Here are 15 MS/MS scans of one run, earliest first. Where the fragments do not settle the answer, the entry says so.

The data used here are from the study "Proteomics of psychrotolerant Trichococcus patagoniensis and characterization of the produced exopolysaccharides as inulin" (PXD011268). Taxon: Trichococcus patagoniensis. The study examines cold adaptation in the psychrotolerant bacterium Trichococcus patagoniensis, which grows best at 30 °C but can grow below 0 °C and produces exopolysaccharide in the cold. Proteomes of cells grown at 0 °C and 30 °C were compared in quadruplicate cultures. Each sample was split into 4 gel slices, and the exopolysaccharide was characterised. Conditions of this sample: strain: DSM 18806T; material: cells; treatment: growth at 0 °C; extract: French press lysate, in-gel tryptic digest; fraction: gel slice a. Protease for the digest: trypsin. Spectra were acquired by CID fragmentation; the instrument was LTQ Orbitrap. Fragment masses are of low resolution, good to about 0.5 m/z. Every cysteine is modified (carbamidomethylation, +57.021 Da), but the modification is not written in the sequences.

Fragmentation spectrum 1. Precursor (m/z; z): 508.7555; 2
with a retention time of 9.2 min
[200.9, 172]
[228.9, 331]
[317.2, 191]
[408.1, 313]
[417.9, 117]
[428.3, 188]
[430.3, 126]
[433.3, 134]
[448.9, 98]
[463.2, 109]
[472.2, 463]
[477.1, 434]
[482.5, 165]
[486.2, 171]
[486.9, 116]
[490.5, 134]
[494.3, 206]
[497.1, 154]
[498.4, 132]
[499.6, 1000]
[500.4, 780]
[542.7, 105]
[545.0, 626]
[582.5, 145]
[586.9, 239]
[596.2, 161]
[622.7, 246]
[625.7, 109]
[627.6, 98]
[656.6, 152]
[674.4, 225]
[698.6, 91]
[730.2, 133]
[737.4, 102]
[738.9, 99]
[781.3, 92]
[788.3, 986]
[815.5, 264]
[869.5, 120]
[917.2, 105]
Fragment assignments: 472.2: y_4+ | 674.4: y_6+ | 788.3: y_7+ | 917.2: y_8+ | 228.9: b_2+ | 545.0: b_5+ | 200.9: a_2+ | 499.6: p-H2O++
Potential peptides:
- VENSDPVTR: 0.85
Modified residues: none
Backbone bonds with an ion: 4 of 8
Measured neutral mass: 1015.496 Da
Order not shown by the fragments: S4-D5, P6-R9

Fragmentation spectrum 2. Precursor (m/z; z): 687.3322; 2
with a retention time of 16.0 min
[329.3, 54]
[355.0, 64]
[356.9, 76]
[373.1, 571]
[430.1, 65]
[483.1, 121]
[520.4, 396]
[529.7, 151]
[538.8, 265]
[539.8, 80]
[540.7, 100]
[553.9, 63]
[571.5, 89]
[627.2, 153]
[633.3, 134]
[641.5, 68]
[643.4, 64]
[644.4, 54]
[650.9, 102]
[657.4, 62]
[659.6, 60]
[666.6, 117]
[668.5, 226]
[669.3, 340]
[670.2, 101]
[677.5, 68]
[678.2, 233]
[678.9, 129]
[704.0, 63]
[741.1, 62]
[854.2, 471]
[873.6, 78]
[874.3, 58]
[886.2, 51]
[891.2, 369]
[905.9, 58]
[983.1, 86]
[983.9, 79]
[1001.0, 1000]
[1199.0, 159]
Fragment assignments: 373.1: y_3+ | 520.4: y_4+ | 633.3: y_5+ | 891.2: y_8+ | 538.8: y_10++ | 483.1: b_5+ | 627.2: b_7+ | 741.1: b_8+ | 854.2: b_9+ | 1001.0: b_10+ | 874.3: y_8-NH3+ | 529.7: y_10-H2O++ | 678.2: p-H2O++
Potential peptides:
- [Gln->pyro-Glu]-QSVGQGSNIM[Oxidation]PTR: 0.99
Modified residues: cyclisation to pyroglutamate on the N-terminus and oxidation on M10
Backbone bonds with an ion: 6 of 12
Measured neutral mass: 1372.650 Da
Order not shown by the fragments: Q1-V3, G4-Q5, G6-S7, P11-R13

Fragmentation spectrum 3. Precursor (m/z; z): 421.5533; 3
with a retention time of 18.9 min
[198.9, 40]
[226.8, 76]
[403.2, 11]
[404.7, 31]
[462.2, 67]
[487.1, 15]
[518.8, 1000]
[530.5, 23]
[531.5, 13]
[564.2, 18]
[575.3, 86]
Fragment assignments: 404.7: y_6++ | 518.8: y_8++ | 575.3: y_9++
Potential peptides:
- LLLDENDKM[Oxidation]R: 0.90
Modified residues: oxidation on M9
Backbone bonds with an ion: 3 of 9
Measured neutral mass: 1261.638 Da
Order not shown by the fragments: L3-D4, E5-R10

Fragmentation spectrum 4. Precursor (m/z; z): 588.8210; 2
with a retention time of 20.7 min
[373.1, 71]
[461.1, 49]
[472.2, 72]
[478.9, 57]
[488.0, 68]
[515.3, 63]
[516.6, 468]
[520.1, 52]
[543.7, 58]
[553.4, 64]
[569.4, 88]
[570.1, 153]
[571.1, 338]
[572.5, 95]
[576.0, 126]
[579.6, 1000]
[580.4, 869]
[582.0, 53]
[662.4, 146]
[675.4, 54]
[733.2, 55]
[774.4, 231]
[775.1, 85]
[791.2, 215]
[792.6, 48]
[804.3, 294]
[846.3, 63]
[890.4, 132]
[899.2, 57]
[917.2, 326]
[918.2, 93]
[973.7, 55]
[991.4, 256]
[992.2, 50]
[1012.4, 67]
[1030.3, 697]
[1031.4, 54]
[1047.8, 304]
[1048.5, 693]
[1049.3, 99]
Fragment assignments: 373.1: y_3+ | 662.4: y_5+ | 791.2: y_6+ | 890.4: y_7+ | 991.4: y_8+ | 1048.5: y_9+ | 515.3: b_5+ | 675.4: b_6+ | 804.3: b_7+ | 917.2: b_8+ | 1030.3: b_9+ | 774.4: y_6-NH3+ | 1012.4: b_9-H2O+ | 579.6: p-H2O++ | 918.2: b_8+ isotope | 1049.3: y_9+ isotope
Potential peptides:
- KGTVECELLK: 0.99
Modified residues: only the fixed ones
Backbone bonds with an ion: 9 of 9
Measured neutral mass: 1175.627 Da
Order not shown by the fragments: none

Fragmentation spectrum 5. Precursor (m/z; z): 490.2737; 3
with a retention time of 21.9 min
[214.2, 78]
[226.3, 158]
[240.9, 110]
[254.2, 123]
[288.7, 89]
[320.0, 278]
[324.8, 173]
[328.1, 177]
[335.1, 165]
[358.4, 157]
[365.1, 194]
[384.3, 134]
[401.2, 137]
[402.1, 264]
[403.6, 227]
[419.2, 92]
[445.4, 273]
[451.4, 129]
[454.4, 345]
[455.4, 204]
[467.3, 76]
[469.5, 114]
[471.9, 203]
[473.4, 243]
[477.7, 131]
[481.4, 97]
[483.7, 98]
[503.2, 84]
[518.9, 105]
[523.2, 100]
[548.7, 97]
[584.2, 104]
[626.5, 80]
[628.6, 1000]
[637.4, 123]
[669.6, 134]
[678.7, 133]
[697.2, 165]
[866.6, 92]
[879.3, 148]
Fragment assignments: none
Potential peptides: no peptide assigned
Measured neutral mass: 1467.799 Da

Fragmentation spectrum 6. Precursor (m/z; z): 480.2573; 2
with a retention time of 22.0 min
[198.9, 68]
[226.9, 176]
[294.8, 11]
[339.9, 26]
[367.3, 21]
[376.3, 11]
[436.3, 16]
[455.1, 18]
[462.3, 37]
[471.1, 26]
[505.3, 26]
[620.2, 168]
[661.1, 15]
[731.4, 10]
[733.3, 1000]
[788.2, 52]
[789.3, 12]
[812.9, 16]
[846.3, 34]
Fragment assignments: 620.2: y_5+ | 733.3: y_6+ | 367.3: y_6++ | 846.3: y_7+ | 226.9: b_2+ | 455.1: b_4+ | 198.9: a_2+ | 471.1: p-H2O++
Potential peptides:
- LLLDENDK: 0.98
Modified residues: none
Backbone bonds with an ion: 4 of 7
Measured neutral mass: 958.500 Da
Order not shown by the fragments: E5-K8

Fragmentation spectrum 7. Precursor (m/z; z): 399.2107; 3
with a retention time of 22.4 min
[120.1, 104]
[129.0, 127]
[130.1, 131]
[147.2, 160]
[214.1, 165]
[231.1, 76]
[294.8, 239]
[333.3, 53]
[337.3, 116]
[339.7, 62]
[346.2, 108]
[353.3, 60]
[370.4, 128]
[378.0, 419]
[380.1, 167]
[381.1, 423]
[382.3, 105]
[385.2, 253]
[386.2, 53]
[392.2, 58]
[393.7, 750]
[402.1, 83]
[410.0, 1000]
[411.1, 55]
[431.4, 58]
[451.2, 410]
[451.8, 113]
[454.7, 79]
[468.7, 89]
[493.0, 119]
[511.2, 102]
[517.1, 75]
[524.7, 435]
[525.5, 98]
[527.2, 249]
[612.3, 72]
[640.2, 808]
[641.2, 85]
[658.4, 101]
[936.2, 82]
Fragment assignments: 147.2: y_1+ | 402.1: y_4+ | 517.1: y_5+ | 337.3: y_6++ | 393.7: y_7++ | 451.2: y_8++ | 524.7: y_9++ | 294.8: b_2+ | 410.0: b_3+ | 936.2: b_8+ | 468.7: b_8++ | 129.0: y_1-H2O+ | 392.2: b_3-H2O+ | 120.1: F immonium | 411.1: b_3+ isotope
Potential peptides:
- FM[Oxidation]DIRDAALK: 0.99
Modified residues: oxidation on M2
Backbone bonds with an ion: 8 of 9
Measured neutral mass: 1194.610 Da
Order not shown by the fragments: none

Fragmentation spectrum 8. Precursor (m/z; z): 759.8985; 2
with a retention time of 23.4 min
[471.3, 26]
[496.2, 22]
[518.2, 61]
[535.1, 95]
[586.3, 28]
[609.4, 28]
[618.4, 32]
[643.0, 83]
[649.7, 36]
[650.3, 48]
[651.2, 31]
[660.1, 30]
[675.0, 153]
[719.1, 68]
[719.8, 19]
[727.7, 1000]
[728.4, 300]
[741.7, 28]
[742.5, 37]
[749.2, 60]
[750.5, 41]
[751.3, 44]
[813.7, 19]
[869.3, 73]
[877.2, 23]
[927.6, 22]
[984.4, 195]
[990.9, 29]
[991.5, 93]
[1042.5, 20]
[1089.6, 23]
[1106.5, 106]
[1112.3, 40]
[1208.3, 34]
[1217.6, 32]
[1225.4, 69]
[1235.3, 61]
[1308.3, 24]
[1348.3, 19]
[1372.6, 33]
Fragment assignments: none
Potential peptides: unknown
Measured neutral mass: 1517.782 Da

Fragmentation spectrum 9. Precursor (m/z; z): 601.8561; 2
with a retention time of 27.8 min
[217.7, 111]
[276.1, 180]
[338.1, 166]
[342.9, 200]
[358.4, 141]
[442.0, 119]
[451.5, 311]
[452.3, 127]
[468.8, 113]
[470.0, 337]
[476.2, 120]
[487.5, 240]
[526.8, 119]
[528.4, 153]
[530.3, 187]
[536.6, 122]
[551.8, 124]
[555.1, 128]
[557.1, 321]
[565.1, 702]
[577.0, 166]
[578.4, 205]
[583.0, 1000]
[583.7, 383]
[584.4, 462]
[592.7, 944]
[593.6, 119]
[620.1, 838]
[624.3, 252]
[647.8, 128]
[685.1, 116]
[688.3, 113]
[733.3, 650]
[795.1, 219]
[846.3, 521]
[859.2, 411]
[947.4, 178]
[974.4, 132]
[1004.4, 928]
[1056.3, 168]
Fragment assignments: 476.2: y_4+ | 620.1: y_6+ | 733.3: y_7+ | 846.3: y_8+ | 947.4: y_9+ | 1004.4: y_10+ | 470.0: b_5+ | 1056.3: b_11+ | 592.7: p-H2O++
Potential peptides:
- VVGTIIGSEISK: 0.99
Modified residues: none
Backbone bonds with an ion: 7 of 11
Measured neutral mass: 1201.698 Da
Order not shown by the fragments: G7-S8, E9-S11

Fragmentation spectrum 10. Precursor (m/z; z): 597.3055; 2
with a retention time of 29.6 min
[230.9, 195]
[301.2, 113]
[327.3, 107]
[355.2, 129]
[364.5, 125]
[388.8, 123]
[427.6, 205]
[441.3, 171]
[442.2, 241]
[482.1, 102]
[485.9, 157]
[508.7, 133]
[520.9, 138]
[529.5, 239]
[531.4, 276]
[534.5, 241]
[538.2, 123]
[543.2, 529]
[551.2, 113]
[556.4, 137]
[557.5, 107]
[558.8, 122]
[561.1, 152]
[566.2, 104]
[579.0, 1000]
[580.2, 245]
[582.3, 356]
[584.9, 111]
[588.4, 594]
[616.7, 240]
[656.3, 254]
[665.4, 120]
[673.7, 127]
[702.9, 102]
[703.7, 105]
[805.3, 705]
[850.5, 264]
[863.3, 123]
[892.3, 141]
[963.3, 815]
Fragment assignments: 805.3: y_7+ | 892.3: y_8+ | 963.3: y_9+ | 482.1: y_9++ | 230.9: b_2+ | 485.9: b_5+ | 543.2: b_6+ | 588.4: p-H2O++
Potential peptides:
- MVASPGEFSIR: 0.70
Measured neutral mass: 1192.596 Da

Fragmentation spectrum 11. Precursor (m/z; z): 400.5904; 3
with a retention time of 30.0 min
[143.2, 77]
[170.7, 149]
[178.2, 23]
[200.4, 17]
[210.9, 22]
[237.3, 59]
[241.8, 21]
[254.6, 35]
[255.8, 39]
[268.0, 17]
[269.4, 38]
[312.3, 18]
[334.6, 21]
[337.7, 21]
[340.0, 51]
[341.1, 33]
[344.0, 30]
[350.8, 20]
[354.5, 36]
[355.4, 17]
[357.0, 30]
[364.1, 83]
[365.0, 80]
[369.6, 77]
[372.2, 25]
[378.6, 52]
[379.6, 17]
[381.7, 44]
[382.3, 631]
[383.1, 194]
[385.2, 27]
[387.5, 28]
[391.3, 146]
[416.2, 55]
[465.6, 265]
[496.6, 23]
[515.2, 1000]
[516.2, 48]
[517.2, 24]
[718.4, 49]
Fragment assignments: 718.4: y_7+ | 416.2: y_8++ | 465.6: y_9++ | 515.2: y_10++ | 143.2: a_2+
Potential peptides:
- GIVVIPAAGFKK: 0.55
Measured neutral mass: 1198.749 Da

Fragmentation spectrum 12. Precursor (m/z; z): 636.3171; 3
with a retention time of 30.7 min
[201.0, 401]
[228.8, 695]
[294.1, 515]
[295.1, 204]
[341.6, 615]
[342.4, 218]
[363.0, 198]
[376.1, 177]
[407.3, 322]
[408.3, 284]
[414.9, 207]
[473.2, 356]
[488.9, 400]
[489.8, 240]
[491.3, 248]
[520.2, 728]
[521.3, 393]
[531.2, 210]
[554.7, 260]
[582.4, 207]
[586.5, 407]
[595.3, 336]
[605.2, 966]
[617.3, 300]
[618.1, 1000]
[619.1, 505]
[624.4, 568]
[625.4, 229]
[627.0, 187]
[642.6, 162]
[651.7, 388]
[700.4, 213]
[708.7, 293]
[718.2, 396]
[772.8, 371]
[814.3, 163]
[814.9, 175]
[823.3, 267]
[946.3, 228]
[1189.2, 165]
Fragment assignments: 363.0: y_3+ | 491.3: y_4+ | 605.2: y_5+ | 718.2: y_6+ | 554.7: y_9++ | 946.3: b_8+ | 531.2: b_9++ | 595.3: b_10++ | 651.7: b_11++ | 708.7: b_12++ | 772.8: b_13++ | 823.3: b_14++ | 814.3: b_14-H2O++
Potential peptides:
- AKQNEDLFDQLNQTSR: 0.99
Modified residues: none
Backbone bonds with an ion: 8 of 15
Measured neutral mass: 1905.929 Da
Order not shown by the fragments: A1-L7, S15-R16

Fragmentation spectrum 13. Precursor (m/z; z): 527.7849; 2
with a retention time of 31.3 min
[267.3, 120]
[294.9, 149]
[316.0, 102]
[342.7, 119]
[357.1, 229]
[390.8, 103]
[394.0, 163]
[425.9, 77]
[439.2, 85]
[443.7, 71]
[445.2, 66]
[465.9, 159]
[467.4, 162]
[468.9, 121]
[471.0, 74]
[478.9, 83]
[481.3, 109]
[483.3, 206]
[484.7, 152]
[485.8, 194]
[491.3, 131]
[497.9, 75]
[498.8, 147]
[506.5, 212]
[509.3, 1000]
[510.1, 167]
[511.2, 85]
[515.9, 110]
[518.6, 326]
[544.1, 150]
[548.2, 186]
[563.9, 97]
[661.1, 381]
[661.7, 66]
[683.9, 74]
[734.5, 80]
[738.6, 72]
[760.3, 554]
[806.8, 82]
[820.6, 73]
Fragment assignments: 491.3: y_4+ | 548.2: y_5+ | 661.1: y_6+ | 760.3: y_7+ | 294.9: b_2+ | 394.0: b_3+ | 445.2: y_8-H2O++ | 518.6: p-H2O++
Potential peptides:
- FFVIGNETK: 0.65
Measured neutral mass: 1053.555 Da

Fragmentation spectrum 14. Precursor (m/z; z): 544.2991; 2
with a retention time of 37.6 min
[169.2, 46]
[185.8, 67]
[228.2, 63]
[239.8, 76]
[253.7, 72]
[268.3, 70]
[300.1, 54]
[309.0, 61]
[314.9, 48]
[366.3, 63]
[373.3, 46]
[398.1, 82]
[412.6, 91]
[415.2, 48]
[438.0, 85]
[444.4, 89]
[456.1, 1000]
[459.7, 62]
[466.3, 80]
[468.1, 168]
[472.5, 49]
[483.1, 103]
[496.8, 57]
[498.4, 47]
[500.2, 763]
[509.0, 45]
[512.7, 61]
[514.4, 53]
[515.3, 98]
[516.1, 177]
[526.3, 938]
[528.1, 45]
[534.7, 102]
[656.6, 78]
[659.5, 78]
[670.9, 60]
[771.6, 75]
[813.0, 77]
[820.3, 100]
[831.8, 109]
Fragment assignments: none
Potential peptides: unidentified
Measured neutral mass: 1086.584 Da

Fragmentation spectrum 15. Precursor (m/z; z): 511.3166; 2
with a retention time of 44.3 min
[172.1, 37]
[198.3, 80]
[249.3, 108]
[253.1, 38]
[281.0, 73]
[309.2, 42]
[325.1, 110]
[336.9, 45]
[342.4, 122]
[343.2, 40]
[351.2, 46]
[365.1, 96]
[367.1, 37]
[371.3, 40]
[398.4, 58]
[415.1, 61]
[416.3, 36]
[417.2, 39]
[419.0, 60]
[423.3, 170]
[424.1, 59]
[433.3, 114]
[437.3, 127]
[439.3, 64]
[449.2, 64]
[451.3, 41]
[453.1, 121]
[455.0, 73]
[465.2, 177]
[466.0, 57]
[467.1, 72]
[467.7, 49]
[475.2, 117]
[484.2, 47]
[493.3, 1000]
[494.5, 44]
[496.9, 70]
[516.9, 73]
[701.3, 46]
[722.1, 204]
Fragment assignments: none
Potential peptides: no confident match
Measured neutral mass: 1020.619 Da